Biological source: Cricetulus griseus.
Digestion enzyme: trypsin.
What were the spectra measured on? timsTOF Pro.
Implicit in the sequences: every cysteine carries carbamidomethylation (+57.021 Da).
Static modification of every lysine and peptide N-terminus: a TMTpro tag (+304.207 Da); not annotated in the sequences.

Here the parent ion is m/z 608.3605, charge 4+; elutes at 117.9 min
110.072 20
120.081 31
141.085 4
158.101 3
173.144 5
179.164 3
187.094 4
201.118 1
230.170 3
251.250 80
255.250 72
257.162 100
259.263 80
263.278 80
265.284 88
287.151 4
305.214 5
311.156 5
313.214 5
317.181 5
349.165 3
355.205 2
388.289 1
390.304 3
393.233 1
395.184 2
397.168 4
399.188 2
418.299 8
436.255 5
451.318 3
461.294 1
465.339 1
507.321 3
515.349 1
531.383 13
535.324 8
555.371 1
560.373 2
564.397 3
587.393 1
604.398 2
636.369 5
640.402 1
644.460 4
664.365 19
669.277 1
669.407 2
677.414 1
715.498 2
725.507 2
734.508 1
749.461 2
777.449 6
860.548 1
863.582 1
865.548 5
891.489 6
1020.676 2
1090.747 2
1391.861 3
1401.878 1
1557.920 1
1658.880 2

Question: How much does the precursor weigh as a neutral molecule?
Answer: By the relation M = (m/z − 1.00728) × 4, M is 2429.413 Da.

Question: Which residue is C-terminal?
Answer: Lysine (K).

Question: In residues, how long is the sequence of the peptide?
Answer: It contains 12 residues.

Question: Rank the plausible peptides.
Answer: MVEINFLCVHKK [confident]

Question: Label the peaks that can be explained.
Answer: 451.318: y1, 1020.676: y3, 560.373: y4^2, 640.402: y5^2, 436.255: b1, 535.324: b2, 664.365: b3, 777.449: b4, 891.489: b5, 507.321: a2, 636.369: a3, 110.072: imm. H, 120.081: imm. F, 305.214: whole tag

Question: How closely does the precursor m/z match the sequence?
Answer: Since the calculated m/z is 608.3600, the error works out to +0.8 ppm.

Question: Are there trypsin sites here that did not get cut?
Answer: 1 found, after K11.